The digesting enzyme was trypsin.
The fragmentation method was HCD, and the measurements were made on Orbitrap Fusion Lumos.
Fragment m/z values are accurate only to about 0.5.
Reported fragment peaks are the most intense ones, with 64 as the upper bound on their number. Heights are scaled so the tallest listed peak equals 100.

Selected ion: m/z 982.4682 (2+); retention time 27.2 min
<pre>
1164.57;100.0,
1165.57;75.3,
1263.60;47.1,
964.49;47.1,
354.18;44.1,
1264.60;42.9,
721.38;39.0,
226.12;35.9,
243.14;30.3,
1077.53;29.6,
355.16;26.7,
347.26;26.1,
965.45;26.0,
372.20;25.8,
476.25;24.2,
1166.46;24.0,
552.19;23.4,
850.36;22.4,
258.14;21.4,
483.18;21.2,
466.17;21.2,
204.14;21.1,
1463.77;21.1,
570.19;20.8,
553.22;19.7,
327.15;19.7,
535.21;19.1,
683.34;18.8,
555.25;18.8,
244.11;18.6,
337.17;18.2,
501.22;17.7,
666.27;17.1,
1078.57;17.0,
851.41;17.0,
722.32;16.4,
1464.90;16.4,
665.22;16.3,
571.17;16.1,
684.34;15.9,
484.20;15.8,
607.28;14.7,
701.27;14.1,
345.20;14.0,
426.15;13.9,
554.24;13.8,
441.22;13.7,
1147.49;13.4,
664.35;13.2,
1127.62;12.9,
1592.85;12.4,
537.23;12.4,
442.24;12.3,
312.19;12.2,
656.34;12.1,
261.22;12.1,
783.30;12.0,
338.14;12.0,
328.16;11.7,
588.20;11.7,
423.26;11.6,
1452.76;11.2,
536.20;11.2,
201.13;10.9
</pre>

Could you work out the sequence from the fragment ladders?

Precursor m/z 982.4682 at 2+ works out to 1962.922 Da neutral mass.

y series (read from the C-terminus; start 19.018, water plus a proton):
y ion 347.26: +328.24 = an unresolved gap
y ion 476.25: +128.99 = E
y ion 607.28: +131.03 = M
y ion 664.35: +57.07 = G
y ion 721.38: +57.03 = G
y ion 850.36: +128.98 = E
y ion 964.49: +114.13 = N
y ion 1077.53: +113.04 = L/I
y ion 1164.57: +87.04 = S
y ion 1263.60: +99.03 = V
y ion 1463.77: +200.17 = a gap (could be A + E, or C + P, or L/I + S, or T + V, in either order)
y ion 1592.85: +129.08 = E
What is left from the last y ion to MH+: 371.08 = an unresolved gap

b ladder as read from the N-terminus, with a proton (1.007) as the base:
b2 244.11: +243.10 = a gap (could be D + K/Q, or E + N, or G + W, or R + S, in either order)
b3 372.20: +128.09 = K/Q
b4 501.22: +129.02 = E
b5 588.20: +86.98 = S
b6 701.27: +113.07 = L/I

That gives [243.10 Da](K/Q)ESLVSLNEGGME[328.24 Da]; these steps do not settle the rest. L is written for L/I.

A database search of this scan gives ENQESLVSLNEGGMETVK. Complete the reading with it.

243.10: EN, 243.086 by calculation
328.24: TVK, 328.211 by calculation
Whole peptide: calculated 1962.920 Da, measured 1962.922.

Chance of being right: 99%
Peaks accounted for:
226.12 → b2-H2O
244.11 → b2
347.26 → y3
354.18 → b3-H2O
372.20 → b3
476.25 → y4
483.18 → b4-H2O
501.22 → b4
570.19 → b5-H2O
588.20 → b5
607.28 → y5
664.35 → y6
683.34 → b6-H2O
701.27 → b6
721.38 → y7
722.32 → y7 iso1
783.30 → b7-NH3
850.36 → y8
964.49 → y9
965.45 → y9 iso1
1077.53 → y10
1078.57 → y10 iso1
1164.57 → y11
1165.57 → y11 iso1
1263.60 → y12
1264.60 → y12 iso1
1463.77 → y14
1464.90 → y14 iso1
1592.85 → y15